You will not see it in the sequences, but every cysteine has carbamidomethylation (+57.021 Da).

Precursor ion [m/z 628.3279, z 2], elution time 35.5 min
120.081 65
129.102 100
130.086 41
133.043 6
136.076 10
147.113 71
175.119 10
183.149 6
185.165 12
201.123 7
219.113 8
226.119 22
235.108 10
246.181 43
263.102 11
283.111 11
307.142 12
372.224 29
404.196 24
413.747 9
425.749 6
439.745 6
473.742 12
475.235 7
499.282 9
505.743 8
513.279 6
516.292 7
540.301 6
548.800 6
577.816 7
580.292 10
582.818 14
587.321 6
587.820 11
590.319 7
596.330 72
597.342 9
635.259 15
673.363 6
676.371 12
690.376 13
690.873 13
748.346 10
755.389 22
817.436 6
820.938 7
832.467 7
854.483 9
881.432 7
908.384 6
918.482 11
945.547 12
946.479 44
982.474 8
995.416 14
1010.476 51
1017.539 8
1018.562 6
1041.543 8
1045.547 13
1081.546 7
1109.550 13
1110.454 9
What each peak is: 129.102 is y1-H2O+; 596.330 is precursor-CH4SO++; 147.113 is y1+; 120.081 is F immonium; 1010.476 is b8+; 946.479 is b8-CH4SO+; 246.181 is y2+; 130.086 is y1-NH3+; 1109.550 is b9+; 1045.547 is b9-CH4SO+; 676.371 is y6+; 945.547 is y8+; 283.111 is a2+; 580.292 is b4+; 136.076 is Y immonium; 505.743 is b8++; 1081.546 is a9+; 516.292 is b4-CH4SO+; 881.432 is b7+; 832.467 is y7+; 817.436 is b7-CH4SO+
Proposed peptide: M[+15.9949]YLRPGFEVK
Probability: 0.99
Elemental formula: C58H90N14O15S
Calculated mass: 1254.6431 Da
Mass error: -1.5 ppm
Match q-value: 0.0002
Source protein: Serpin domain-containing protein (serpinf2a, A0A8C4DNB5)
Observed mass: 1254.641 Da
Another precursor seems to contribute: FDSCICAPCK (2+), giving 263.102 is b2+; 307.142 is y2+; 404.196 is y3+; 475.235 is y4+; 748.346 is y6+; 908.384 is y7+; 995.416 is y8+

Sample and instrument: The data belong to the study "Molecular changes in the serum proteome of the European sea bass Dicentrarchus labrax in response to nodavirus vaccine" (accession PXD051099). The biological material was derived from Dicentrarchus labrax. Conditions of this sample: material: blood serum. Protease used: trypsin. What were the spectra measured on? Orbitrap Exploris 480.